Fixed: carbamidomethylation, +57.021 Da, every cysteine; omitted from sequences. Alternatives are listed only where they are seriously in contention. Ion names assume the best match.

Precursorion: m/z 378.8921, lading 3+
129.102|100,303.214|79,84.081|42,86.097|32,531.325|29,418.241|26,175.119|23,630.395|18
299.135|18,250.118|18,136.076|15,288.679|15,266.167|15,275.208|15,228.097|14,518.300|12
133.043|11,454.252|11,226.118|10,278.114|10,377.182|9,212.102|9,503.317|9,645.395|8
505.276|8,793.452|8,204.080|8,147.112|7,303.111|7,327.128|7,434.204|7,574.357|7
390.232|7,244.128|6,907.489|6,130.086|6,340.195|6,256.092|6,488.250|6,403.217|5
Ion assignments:
y1 +R 175.119
y2 +K 303.214
y3 +D 418.241
y4 +I 531.325
y4(2+) 266.167
y5 +V 630.395
y6 +Y 793.452
y7 +N 907.489
y7(2+) 454.252
y8(2+) +K 518.300
b4 505.276
b4-NH3 488.250
int DK 244.128
int NY-CO 250.118
int NY 278.114
int NYV 377.182
immonium K-NH3 84.081
immonium L/I 86.097
immonium Y 136.076
Likeliest peptide: VKNYVIDKR
Conf.: 99%
Other candidates: none found
PTMs: none; Molecular formula: C51H87N15O14; Monoisotopic mass: 1133.6557 Da; Share of listed intensity explained: 57%; Cleavages seen: 8 of 8; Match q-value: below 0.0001; Measured neutral mass: 1133.654 Da; Order not fixed by the main ion series: none

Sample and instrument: Source organism: Mus musculus. Protein digestion was performed with trypsin. Fragmentation was carried out by HCD, with Q Exactive HF as the instrument.